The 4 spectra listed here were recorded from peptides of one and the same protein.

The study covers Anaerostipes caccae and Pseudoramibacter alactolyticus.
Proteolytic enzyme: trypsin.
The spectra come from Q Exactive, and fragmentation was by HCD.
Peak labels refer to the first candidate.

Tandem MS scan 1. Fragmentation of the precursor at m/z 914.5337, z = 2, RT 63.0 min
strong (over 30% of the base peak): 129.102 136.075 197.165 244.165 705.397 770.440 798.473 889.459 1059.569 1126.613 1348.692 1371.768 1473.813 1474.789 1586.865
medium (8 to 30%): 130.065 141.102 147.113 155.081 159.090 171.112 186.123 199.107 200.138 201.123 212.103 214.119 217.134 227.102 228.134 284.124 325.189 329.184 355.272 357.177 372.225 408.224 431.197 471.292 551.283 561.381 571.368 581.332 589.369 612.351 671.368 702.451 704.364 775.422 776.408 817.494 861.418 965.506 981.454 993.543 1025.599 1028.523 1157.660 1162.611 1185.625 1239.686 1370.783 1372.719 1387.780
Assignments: 147.113: y1 +K | 244.165: y2 +P | 372.225: y4 +GA | 471.292: y5 +V | 671.368: y7 +AE | 770.440: y8 +V | 1126.613: y11 +DQI | 1239.686: y12 +I | 1473.813: y14 +SF | 1586.865: y15 +I | 355.272: b3 +KII | 589.369: b5 +SF | 702.451: b6 +I | 817.494: b7 +D | 129.102: y1-H2O | 571.368: b5-H2O | 228.134: internal VGA | 325.189: internal VGAP | 357.177: internal IDQ
Match: KIISFIDQIVAEVGAPK 0.99

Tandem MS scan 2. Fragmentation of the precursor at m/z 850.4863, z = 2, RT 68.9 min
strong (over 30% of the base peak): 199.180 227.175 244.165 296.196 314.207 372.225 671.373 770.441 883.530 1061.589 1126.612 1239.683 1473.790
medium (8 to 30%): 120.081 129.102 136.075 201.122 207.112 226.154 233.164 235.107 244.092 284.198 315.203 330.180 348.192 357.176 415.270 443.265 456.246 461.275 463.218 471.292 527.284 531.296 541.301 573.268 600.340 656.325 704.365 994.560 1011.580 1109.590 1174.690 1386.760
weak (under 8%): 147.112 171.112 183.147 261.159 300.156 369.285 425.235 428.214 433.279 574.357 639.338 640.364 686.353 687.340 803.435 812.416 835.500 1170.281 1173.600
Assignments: 147.112: y1 +K | 244.165: y2 +P | 315.203: y3 +A | 372.225: y4 +G | 471.292: y5 +V | 600.340: y6 +E | 671.373: y7 +A | 770.441: y8 +V | 883.530: y9 +I | 1011.580: y10 +Q | 1126.612: y11 +D | 1239.683: y12 +I | 1386.760: y13 +F | 1473.790: y14 +S | 227.175: b2 +II | 314.207: b3 +S | 461.275: b4 +F | 574.357: b5 +I | 129.102: y1-H2O | 226.154: y2-H2O | 994.560: y10-NH3 | 1109.590: y11-NH3 | 296.196: b3-H2O | 443.265: b4-H2O | 199.180: a2 | 433.279: a4 | 171.112: internal VA | 201.122: internal IS | 207.112: internal SF-CO | 233.164: internal FI-CO | 235.107: internal SF | 244.092: internal DQ | 261.159: internal FI | 284.198: internal IVA | 300.156: internal VAE | 330.180: internal ISF-H2O | 348.192: internal ISF | 357.176: internal IDQ | 456.246: internal DQIV | 463.218: internal SFID | 120.081: Imm-F
Match: IISFIDQIVAEVGAPK 0.99

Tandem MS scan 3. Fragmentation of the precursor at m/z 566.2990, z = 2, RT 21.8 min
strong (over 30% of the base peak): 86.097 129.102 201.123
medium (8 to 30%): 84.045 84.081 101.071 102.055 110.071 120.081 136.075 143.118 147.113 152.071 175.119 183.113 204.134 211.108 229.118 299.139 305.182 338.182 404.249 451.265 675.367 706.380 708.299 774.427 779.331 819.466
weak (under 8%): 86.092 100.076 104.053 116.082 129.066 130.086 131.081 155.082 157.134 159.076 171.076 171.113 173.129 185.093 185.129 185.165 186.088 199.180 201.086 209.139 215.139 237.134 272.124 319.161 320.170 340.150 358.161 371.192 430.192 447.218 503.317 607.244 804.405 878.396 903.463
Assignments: 147.113: y1 +K | 204.134: y2 +G | 305.182: y3 +T | 404.249: y4 +V | 503.317: y5 +V | 675.367: y7 +GD | 338.182: y7(2+) | 774.427: y8 +V | 903.463: y9 +E | 229.118: b2 +EV | 358.161: b3 +E | 129.102: y1-H2O | 130.086: y1-NH3 | 211.108: b2-H2O | 340.150: b3-H2O | 102.055: a1 | 201.123: a2 | 272.124: internal VGD | 371.192: internal VGDV | 84.045: Imm-E-H2O | 84.081: Imm-K-NH3
Match: EVEVGDVVTGK 0.99

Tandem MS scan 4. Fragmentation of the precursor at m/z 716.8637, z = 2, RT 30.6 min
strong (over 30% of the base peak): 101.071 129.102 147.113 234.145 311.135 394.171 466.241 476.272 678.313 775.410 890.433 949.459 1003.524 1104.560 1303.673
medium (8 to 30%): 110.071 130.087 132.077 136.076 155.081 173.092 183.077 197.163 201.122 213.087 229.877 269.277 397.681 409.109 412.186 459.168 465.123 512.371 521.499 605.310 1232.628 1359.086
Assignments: 147.113: y1 +K | 234.145: y2 +S | 476.272: y4 +LE | 605.310: y5 +E | 775.410: y7 +GL | 890.433: y8 +D | 1003.524: y9 +L | 1104.560: y10 +T | 1232.628: y11 +Q | 1303.673: y12 +A | 129.102: y1-H2O | 130.087: y1-NH3 | 183.077: b2-H2O | 311.135: b3-H2O | 412.186: b4-H2O | 173.092: a2 | 101.071: Imm-Q
Match: EAQTLDGLELESK 0.99

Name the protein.
Polyribonucleotide nucleotidyltransferase (pnp, E6MFH3, Pseudoramibacter alactolyticus).

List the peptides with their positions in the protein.
KIISFIDQIVAEVGAPK (211-227), IISFIDQIVAEVGAPK (212-227), EAQTLDGLELESK (357-369), EVEVGDVVTGK (614-624).

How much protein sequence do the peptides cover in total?
Coverage = 41/693 residues = 6%.